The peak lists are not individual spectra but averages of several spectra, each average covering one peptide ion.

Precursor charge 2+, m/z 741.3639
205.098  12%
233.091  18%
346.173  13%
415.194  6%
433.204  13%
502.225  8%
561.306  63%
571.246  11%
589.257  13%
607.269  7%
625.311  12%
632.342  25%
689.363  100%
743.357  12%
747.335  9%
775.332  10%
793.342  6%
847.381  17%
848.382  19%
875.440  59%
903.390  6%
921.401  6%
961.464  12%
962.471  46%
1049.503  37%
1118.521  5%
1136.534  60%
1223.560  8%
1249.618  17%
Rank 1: TMISSSWGAPAAFR
Confidence in the match: 0.99
Modifications: none
Calculated mass: 1480.7133 Da
Bonds covered: 8 of 13
Order taken from the database: T1-M2, P10-R14
Interpreted peaks:
689.363 → y7
561.306 → y5
1136.534 → y11
875.440 → y8
962.471 → y9
1049.503 → y10
632.342 → y6
233.091 → b2
1249.618 → y12
346.173 → b3
589.257 → b6-H2O
433.204 → b4
625.311 → y12++
205.098 → a2
775.332 → b7-H2O
502.225 → b5-H2O
607.269 → b6
415.194 → b4-H2O
903.390 → b9-H2O
793.342 → b7
921.401 → b9
1118.521 → y11-H2O

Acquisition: The sample was prepared from Zea mays. Acquired with CID fragmentation.